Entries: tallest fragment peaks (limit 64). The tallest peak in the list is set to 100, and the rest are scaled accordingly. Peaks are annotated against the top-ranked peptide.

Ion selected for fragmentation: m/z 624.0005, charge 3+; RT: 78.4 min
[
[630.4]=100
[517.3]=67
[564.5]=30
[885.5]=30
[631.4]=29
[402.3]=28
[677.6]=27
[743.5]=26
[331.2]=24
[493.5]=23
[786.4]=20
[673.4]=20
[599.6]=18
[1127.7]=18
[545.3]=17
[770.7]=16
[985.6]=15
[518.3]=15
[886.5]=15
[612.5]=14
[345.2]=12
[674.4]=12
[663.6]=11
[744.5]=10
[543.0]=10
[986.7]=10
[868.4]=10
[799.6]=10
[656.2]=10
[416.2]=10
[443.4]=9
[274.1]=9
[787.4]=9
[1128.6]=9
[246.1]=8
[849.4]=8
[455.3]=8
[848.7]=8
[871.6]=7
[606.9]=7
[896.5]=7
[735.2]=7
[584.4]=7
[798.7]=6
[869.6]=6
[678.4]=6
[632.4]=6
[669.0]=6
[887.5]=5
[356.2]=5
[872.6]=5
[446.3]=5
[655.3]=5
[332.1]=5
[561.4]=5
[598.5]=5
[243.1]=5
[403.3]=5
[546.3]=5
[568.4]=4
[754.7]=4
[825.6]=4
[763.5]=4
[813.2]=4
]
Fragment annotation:
  630.4 y6
  517.3 y5
  564.5 b10 2+
  885.5 b8
  631.4 y6 isotope
  402.3 y4
  677.6 b12 2+
  743.5 y7
  331.2 y3
  493.5 y9 2+
  786.4 b7
  673.4 b6
  599.6 y11 2+
  1127.7 b10
  545.3 b5
  770.7 b14 2+
  985.6 y9
  518.3 y5 isotope
  886.5 b8 isotope
  345.2 b3
  663.6 y12 2+
  744.5 y7 isotope
  543.0 y10 2+
  986.7 y9 isotope
  868.4 b8-NH3
  416.2 b4
  443.4 b8 2+
  274.1 y2
  787.4 b7 isotope
  1128.6 b10 isotope
  246.1 b2
  848.7 b16 2+
  871.6 y8
  735.2 b13 2+
  869.6 b8-NH3 isotope
  872.6 y8 isotope
  403.3 y4 isotope
  546.3 b5 isotope
  763.5 y14 2+
  813.2 y15 2+
Top candidate: MNVAEQLVNQLLDAGVR
Posterior probability: 0.99
PTMs: none; Formula: C79H136N24O26S; Error: +1.0 ppm; Share of listed intensity explained: 82%; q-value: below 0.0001; Order not fixed by the main ion series: M1-N2

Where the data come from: Biological source: Cutibacterium granulosum DSM 20700. The proteins underwent trypsin digestion. How were the spectra acquired? On Orbitrap Fusion Lumos, using CID. Fragments were measured at unit resolution, so match them within 0.5 m/z.